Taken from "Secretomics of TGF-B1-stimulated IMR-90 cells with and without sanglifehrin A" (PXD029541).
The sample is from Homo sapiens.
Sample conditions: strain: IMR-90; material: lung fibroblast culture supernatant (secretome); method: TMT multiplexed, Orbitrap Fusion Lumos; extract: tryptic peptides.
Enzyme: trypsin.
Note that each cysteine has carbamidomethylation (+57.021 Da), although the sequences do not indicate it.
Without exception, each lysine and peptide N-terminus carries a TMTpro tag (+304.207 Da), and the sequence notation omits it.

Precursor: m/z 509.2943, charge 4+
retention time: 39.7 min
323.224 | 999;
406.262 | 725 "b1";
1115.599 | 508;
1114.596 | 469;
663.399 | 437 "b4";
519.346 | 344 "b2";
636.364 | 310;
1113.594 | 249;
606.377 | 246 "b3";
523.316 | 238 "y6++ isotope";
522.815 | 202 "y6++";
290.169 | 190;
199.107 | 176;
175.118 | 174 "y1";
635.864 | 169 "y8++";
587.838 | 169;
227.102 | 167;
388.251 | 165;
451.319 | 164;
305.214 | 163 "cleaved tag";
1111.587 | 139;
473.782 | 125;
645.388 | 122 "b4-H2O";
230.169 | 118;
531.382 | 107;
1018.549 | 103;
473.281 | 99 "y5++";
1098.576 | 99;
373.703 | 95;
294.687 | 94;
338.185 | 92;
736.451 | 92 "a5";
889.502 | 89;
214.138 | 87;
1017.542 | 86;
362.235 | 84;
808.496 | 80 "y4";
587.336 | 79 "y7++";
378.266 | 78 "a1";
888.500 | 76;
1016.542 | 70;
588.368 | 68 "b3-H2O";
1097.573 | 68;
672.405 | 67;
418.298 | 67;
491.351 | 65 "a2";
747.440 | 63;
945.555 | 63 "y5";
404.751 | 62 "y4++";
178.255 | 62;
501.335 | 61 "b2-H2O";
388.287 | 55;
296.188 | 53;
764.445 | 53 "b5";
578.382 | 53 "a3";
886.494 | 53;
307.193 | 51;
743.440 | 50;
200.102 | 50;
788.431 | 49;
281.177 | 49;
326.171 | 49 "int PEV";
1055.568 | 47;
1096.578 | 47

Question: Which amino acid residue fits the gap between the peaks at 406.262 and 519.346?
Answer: Difference 113.084, in line with leucine or isoleucine (L/I) (residue mass 113.084).

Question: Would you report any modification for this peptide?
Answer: No, nothing to report.

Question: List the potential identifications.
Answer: TLSGTPEVHSNKR - confident, 99%